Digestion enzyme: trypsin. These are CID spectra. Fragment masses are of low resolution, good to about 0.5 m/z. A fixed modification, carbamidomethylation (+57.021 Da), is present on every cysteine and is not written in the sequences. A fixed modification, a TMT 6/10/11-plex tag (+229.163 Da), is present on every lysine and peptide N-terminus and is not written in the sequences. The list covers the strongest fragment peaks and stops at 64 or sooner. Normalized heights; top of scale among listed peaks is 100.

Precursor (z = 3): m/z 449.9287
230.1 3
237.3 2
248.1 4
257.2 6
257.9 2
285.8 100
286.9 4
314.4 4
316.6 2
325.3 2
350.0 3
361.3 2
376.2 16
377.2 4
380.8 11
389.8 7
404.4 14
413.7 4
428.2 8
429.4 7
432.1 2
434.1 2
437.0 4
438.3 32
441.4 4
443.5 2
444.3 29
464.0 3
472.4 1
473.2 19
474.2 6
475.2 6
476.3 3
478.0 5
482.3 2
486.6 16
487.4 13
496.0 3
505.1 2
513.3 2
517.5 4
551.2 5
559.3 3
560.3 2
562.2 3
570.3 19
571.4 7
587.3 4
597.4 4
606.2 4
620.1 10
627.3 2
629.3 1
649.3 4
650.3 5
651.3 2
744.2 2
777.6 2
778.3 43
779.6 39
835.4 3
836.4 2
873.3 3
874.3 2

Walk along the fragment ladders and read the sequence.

Precursor record: m/z 449.9287 | charge 3+ | neutral mass 1346.764 Da.

y ions in order from the C-terminus, measured from water plus a proton (19.018):
y1 376.2: +357.2 = K(+229.16)
y2 473.2: +97.0 = P
y3 570.3: +97.1 = P
Delta (MH+ - last y): 777.5 = a gap, not read here

Beginning at a proton (1.007), read the b ions from the N-terminus:
b? 562.2: +561.2 = a gap, not read here
b? 649.3: +87.1 = S
b? 778.3: +129.0 = E
Mass difference, last b ion to MH+ minus H2O: 551.5 = a gap, not read here

The steps fix (561.2 Da)SEPPK, where a mass stands for residues that they leave open.

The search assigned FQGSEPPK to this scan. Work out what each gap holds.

561.2: [+229.1629]-FQG, 561.311 by calculation
Peptide mass: 1346.760 Da (calculated).

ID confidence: very strong
Explained peaks:
y3²⁺	285.8
y1	376.2
b5-H2O²⁺	380.8
b6²⁺	438.3
p-H2O³⁺	444.3
y2	473.2
y2 13C	474.2
b7²⁺ or y7²⁺	486.6
b3	562.2
y3	570.3
y3 13C	571.4
b4	649.3
b5	778.3